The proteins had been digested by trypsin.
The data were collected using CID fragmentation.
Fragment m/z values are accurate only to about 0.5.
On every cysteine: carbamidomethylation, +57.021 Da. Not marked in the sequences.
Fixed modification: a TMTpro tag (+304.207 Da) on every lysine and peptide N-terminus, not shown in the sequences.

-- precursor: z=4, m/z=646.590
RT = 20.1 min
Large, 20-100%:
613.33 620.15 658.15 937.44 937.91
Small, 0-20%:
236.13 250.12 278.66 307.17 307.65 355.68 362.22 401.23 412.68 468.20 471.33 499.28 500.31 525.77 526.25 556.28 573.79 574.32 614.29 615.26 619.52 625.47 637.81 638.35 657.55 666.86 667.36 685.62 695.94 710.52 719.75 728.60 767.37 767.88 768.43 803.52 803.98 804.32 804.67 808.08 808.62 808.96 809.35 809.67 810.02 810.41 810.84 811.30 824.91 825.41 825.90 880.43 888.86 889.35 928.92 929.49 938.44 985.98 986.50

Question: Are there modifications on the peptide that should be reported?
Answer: No, nothing to report.

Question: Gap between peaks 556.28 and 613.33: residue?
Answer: Gap 57.05: glycine (G), residue mass 57.02.

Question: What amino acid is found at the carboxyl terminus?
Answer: Arginine (R).

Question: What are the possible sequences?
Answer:
1. GHGGPPQDNSGEALKEPER, probability 0.99

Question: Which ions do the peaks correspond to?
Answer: 658.15 -> y15(3+) or y9-H2O(2+), 613.33 -> b4, 937.91 -> y14(2+), 307.17 -> b4(2+), 499.28 -> b2, 614.29 -> b4 13C, 767.88 -> y11(2+), 728.60 -> b16(3+), 401.23 -> y3, 625.47 -> y14(3+), 824.91 -> y12(2+), 525.77 -> b8(2+), 573.79 -> b9-H2O(2+) or y7(2+), 362.22 -> b1, 556.28 -> b3, 500.31 -> b2 13C, 471.33 -> a2, 666.86 -> y9(2+), 985.98 -> y15(2+)

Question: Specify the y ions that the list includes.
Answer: y3, y9, y11, y12, y14 and y15.

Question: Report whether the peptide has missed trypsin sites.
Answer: Total missed: 1 (after K15).